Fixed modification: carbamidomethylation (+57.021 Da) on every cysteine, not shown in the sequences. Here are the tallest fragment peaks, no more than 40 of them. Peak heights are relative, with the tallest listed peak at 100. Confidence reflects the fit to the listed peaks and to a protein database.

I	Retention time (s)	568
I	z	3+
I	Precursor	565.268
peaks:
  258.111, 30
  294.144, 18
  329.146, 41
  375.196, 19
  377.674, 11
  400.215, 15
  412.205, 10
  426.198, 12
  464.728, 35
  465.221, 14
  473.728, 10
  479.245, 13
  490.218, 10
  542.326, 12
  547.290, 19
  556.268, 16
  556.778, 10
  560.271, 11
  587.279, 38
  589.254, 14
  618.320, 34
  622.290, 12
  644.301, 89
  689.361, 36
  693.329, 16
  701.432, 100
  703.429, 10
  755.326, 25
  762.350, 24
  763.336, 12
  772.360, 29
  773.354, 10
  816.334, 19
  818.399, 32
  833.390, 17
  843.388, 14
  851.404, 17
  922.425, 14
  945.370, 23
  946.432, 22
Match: EQHGAVASAAQGPDAER - 0.99
Molecular formula: C68H108N24O27
Cleavages seen: 9 of 16
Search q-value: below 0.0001
Measured neutral mass: 1692.782 Da
Ions assigned: [(258.11, "b2"), (294.14, "y5(2+)"), (375.20, "y3"), (377.67, "y7-18(2+)"), (426.20, "b9(2+)"), (490.22, "y4"), (587.28, "y5"), (622.29, "b6"), (644.30, "y6"), (693.33, "b7"), (755.33, "y7-17"), (762.35, "b8-18"), (763.34, "b8-17"), (772.36, "y7"), (833.39, "b9-18"), (843.39, "y8"), (851.40, "b9"), (922.43, "b10")]

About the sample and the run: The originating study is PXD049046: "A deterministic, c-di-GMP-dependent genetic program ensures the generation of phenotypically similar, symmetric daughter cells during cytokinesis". Origin (species): Myxococcus xanthus. Experimental condition: material: cells; treatment: biotin 100 µM and cephalexin 35 µg/ml; time: 4 h; medium: 1% CTT liquid medium; extract: streptavidin enrichment of biotinylated proteins, on-bead tryptic digest. For digestion, trypsin was used. Which instrument and fragmentation? Orbitrap Exploris 480 and HCD.